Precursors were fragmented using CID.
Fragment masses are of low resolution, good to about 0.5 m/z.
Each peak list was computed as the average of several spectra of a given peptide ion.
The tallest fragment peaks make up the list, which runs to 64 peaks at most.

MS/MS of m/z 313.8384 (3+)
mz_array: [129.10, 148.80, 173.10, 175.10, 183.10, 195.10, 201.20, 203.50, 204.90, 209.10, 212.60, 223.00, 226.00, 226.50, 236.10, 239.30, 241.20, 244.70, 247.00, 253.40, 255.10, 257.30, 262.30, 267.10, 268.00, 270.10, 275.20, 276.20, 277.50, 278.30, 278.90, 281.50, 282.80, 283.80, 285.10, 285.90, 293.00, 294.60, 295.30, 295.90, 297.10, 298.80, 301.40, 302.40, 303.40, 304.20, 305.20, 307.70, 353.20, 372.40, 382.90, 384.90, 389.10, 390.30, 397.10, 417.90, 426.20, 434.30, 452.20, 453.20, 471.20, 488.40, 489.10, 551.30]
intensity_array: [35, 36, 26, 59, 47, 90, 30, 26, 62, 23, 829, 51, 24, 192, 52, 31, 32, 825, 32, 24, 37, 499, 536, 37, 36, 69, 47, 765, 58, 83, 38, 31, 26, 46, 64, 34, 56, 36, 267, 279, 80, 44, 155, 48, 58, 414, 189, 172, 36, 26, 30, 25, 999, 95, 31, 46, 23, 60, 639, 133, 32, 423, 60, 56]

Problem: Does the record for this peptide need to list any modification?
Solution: None to report.

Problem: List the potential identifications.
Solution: AHSGVVNQK
Match confidence: very strong

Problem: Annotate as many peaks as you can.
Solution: {"195.10": "y3++", "209.10": "b2", "226.50": "b5++", "244.70": "y4++", "275.20": "y2", "276.20": "b6++", "295.90": "b3", "353.20": "b4", "389.10": "y3", "390.30": "y3 iso1", "452.20": "b5", "453.20": "b5 iso1", "488.40": "y4", "551.30": "b6"}

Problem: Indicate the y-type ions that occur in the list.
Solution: y2, y3 and y4.

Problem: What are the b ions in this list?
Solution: b2, b3, b4, b5 and b6.

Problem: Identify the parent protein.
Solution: Aconitase-ribosomal protein bL21m fusion protein (aco2, Q9P7D4), residues 792 to 800.

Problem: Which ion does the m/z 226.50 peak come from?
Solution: m/z: 226.50 | Ion: b5++ | Description: the first 5 residues (AHSGV), charge 2+